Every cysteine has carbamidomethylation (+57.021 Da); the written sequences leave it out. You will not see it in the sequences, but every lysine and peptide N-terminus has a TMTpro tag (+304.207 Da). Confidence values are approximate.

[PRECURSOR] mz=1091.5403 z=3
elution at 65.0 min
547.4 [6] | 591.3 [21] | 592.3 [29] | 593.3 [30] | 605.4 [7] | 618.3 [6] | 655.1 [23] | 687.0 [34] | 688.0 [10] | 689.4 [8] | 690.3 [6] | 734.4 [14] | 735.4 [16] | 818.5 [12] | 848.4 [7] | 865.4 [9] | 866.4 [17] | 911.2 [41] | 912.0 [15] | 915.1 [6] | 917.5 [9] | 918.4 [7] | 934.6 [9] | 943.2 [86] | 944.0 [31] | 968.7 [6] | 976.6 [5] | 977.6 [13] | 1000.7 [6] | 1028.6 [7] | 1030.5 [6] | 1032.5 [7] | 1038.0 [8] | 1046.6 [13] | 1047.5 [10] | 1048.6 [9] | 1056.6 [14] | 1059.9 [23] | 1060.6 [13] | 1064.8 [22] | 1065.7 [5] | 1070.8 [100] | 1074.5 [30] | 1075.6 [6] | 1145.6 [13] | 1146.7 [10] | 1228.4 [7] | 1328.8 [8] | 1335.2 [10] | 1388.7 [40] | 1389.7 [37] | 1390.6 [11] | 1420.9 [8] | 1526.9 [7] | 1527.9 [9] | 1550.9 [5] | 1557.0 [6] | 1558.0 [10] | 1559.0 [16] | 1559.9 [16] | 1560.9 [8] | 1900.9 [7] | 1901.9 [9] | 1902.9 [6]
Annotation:
- 547.4: b2
- 605.4: y3
- 618.3: b3
- 687.0: y9++
- 689.4: b4
- 818.5: b5
- 866.4: y12++
- 917.5: b6
- 943.2: y14++
- 1000.7: y15++
- 1028.6: b7-H2O
- 1046.6: b7
- 1047.5: b7 M+1
- 1064.8: y16++
- 1145.6: b8
- 1146.7: b8 M+1
- 1228.4: y19++
- 1388.7: b10
- 1389.7: b10 M+1
- 1900.9: b15
- 1901.9: b15 M+1
Peptide: ELAAEVEVQDGPNEDGEMFM(+15.99)RPGK
P(correct): 0.50
Close rivals: ELAAEVEVQDGPNEDGEM(+15.99)FMRPGK (confidence 0.50)
The doubt is over which residue is modified.
From protein: Cytochrome c1, heme protein, mitochondrial (CYC1, P08574); Neutral mass: 3271.599 Da

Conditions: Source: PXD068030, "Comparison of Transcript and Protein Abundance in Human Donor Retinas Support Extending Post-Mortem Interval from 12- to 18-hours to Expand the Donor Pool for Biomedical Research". Organism(s): Homo sapiens. Sample details: material: retina (macular punch inferior to fovea); mixed in multiplex: post-mortem interval 12 h and 18 h, 7 donors; fraction: high pH fraction 20% acetonitrile. Cleaved with trypsin. Spectra from Orbitrap Eclipse, fragmentation method CID. Fragment m/z values are accurate only to about 0.5.